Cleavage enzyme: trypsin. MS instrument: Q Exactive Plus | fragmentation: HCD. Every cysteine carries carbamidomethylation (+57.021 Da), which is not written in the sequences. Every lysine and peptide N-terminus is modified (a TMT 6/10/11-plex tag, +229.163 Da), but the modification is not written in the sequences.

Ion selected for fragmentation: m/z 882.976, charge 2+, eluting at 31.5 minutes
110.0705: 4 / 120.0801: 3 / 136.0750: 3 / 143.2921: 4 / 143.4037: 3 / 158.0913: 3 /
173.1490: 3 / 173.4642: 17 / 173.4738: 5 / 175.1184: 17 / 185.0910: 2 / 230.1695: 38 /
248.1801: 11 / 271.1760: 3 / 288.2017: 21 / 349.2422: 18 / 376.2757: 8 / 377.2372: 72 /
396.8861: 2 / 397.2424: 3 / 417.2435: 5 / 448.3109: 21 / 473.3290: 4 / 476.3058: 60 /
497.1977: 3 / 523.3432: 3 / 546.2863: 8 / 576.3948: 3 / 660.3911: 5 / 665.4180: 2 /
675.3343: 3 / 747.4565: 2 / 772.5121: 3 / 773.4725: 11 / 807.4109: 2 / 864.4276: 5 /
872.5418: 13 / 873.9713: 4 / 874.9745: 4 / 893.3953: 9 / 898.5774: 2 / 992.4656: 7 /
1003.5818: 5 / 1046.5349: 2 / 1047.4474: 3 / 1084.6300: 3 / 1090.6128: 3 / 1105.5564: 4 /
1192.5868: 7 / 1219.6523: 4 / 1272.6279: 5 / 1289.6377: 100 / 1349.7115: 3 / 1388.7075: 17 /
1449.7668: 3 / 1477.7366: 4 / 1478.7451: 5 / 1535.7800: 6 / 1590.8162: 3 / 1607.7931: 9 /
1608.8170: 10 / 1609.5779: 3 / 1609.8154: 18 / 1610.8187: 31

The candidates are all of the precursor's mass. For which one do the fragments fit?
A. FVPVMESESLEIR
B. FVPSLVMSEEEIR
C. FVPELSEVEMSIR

B; FVPSLVMSEEEIR.

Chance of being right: 99%
Explained peaks:
mz,ion
175.1184,y1
288.2017,y2
417.2435,y3
546.2863,y4
675.3343,y5
893.3953,y7
992.4656,y8
1105.5564,y9
1192.5868,y10
1289.6377,y11
1388.7075,y12
377.2372,b1
476.3058,b2
660.3911,b4
773.4725,b5
872.5418,b6
1003.5818,b7
1090.6128,b8
1219.6523,b9
1477.7366,b11
1590.8162,b12
158.0913,y1-17
271.1760,y2-17
349.2422,a1
448.3109,a2
873.9713,parent-18^2
185.0910,PS internal
397.2424,VPSL internal
120.0801,imm. F
230.1695,whole tag
1478.7451,b11+i